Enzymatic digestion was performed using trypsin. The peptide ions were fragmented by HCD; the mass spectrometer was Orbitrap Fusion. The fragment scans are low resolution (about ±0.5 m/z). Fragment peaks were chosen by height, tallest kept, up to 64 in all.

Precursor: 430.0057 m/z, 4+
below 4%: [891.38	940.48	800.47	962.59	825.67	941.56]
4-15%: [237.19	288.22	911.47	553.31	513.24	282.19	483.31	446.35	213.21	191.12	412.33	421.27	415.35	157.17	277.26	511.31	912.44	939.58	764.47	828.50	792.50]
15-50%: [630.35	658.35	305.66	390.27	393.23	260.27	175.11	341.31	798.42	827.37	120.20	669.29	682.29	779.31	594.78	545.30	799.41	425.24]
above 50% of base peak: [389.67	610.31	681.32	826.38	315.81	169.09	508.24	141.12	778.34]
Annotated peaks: 389.67 y8^2; 610.31 y6; 681.32 y7; 826.38 b8; 778.34 y8; 658.35 b6; 305.66 y6^2; 260.27 y8^3; 175.11 y1; 341.31 y7^2; 827.37 b8 isotope; 682.29 y7 isotope; 779.31 y8 isotope; 545.30 b5; 425.24 y3; 288.22 y2; 553.31 y5; 446.35 y9^2; 213.21 y3^2; 191.12 a2; 277.26 y5^2; 939.58 b9; 891.38 y9; 940.48 b9 isotope; 962.59 y10
Leading candidate: FALRGIPALPAGGAHIR (firm, 99%)
Molecular formula: C79H129N25O18
Mass error: -0.6 ppm
Intensity explained: 55%
Backbone bonds with an ion: 11 of 16
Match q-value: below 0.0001